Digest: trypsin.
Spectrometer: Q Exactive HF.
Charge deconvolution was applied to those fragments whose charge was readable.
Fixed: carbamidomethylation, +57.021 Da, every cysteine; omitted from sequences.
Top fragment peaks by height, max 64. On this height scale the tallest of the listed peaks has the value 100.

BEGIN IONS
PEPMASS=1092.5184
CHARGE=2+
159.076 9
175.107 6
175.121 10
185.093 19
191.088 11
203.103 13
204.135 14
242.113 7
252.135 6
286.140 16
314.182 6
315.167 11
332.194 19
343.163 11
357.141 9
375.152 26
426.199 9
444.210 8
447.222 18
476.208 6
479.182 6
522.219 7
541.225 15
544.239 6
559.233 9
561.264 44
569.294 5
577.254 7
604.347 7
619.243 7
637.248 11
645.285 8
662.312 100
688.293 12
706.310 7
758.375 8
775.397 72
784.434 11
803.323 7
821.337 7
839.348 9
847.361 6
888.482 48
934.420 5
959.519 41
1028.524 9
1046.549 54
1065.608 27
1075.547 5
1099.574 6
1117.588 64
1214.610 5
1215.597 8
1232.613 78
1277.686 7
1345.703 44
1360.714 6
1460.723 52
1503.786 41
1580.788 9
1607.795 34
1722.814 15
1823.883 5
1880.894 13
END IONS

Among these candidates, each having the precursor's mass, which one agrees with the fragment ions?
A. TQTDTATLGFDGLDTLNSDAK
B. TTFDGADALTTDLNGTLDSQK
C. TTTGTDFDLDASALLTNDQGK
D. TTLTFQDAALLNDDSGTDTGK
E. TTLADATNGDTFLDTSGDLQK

C

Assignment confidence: confident
Marked peaks: 159.076 [int(TG)]; 175.107 [a2]; 185.093 [b2-H2O]; 203.103 [b2]; 204.135 [y2]; 286.140 [b3-H2O]; 314.182 [y3-H2O]; 315.167 [y3-NH3]; 332.194 [y3]; 343.163 [b4-H2O]; 375.152 [int(TGTD)]; 444.210 [b5-H2O]; 447.222 [y4]; 479.182 [int(TDFD)]; 544.239 [y5-NH3]; 559.233 [b6-H2O]; 561.264 [y5]; 577.254 [b6]; 645.285 [y6-NH3]; 662.312 [y6]; 706.310 [b7-H2O]; 758.375 [y7-NH3]; 775.397 [y7]; 821.337 [b8-H2O]; 839.348 [b8]; 888.482 [y8]; 934.420 [b9-H2O]; 959.519 [y9]; 1046.549 [y10]; 1099.574 [y11-H2O]; 1117.588 [y11]; 1214.610 [y12-H2O]; 1215.597 [y12-NH3]; 1232.613 [y12]; 1345.703 [y13]; 1460.723 [y14]; 1607.795 [y15]; 1722.814 [y16]; 1823.883 [y17]; 1880.894 [y18]